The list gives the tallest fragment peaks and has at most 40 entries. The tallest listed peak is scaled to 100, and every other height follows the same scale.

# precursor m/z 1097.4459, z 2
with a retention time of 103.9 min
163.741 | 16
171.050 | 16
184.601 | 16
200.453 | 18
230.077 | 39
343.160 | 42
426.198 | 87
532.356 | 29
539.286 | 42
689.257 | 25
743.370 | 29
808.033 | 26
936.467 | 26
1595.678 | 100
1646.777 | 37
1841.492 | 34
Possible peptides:
1) DNLTLWTSDQQDDDGGEGNN [tentative]
Precursor neutral mass: 2192.877 Da
Assignments:
163.741 | 16 (?)
171.050 | 16 (?)
184.601 | 16 (?)
200.453 | 18 (?)
230.077 | 39 (b(2))
343.160 | 42 (b(3))
426.198 | 87 (b(4)-H2O)
532.356 | 29 (?)
539.286 | 42 (b(5)-H2O)
689.257 | 25 (?)
743.370 | 29 (b(6))
808.033 | 26 (?)
936.467 | 26 (?)
1595.678 | 100 (?)
1646.777 | 37 (?)
1841.492 | 34 (?)

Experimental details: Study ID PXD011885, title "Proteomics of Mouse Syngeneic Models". Sampled organism(s): Mus musculus. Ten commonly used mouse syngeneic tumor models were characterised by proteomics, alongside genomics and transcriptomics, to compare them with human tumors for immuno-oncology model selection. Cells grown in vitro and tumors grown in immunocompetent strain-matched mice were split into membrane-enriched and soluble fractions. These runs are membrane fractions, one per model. Proteins were proteolysed with trypsin. MS/MS on Q Exactive, fragmentation by HCD.